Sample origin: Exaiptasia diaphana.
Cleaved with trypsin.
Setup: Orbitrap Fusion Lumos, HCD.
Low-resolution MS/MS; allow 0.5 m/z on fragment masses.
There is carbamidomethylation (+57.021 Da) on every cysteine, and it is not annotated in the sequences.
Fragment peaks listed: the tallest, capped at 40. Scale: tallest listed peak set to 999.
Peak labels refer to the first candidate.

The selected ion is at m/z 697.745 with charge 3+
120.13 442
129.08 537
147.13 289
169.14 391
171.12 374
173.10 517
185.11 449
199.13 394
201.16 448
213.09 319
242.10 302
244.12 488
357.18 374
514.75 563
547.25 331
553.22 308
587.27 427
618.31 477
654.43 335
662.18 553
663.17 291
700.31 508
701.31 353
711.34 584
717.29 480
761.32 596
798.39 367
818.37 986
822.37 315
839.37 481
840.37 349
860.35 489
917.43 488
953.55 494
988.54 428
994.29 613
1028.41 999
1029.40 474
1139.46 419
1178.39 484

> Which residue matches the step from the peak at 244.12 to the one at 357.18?
Gap of 113.06 observed, consistent with residue mass 113.08 for leucine or isoleucine (L/I).

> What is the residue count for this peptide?
A total of 20 residues.

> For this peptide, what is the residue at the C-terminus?
Lysine (K)

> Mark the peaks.
mz,ion
120.13,imm F
129.08,y1-18
147.13,y1
242.10,b2
244.12,y2
357.18,y3
553.22,y5
711.34,y7
818.37,b16(2+)
839.37,y8
1139.46,b11

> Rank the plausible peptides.
LKIGPFATPDVIQSAPVLPK
Certainty: almost certain, 99%

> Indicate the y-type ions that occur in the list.
y1, y2, y3, y5, y7 and y8.

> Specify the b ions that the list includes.
b2, b11 and b16.

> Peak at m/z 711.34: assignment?
At m/z 711.34: y7, corresponding to the last 7 residues (SAPVLPK), charge 1+.